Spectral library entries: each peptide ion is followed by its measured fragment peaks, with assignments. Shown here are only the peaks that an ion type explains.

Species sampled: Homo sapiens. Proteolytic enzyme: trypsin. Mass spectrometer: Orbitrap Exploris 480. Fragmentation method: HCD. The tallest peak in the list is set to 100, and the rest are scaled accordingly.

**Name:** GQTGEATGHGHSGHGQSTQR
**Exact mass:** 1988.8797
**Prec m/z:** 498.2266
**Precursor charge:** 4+
                   MZ    relative abundance                 label
-----------------------------------------------------------------
              158.093                    15                    a2
              159.077                    56               int. TG
              169.061                    82                b2-NH3
              175.121                    18                    y1
              186.088                   100                    b2
              187.072                    35               int. GE
              195.088                    21               int. GH
              270.109                    21                b3-NH3
              287.136                    17                    b3
              407.207                    18                  y7^2
              430.204                    24                 y12^3
              449.211                    19                 y13^3
              491.258                    35                    y4
              506.573                    50                 y15^3
              547.759                    29                 y10^2
              568.594                    68                 y17^3
              576.271                    58                 y11^2
              602.277                    28                 y18^3
              602.608                    38             y18^3 M+1
              619.323                    21                    y5
              644.801                    29                 y12^2
              673.307                    29                 y13^2
              673.808                    32             y13^2 M+1
              676.340                    83                    y6
              723.831                    38                 y14^2
              759.353                    39                 y15^2
              957.455                    21                    y9
             1151.548                    15                   y11
Certainty: 99%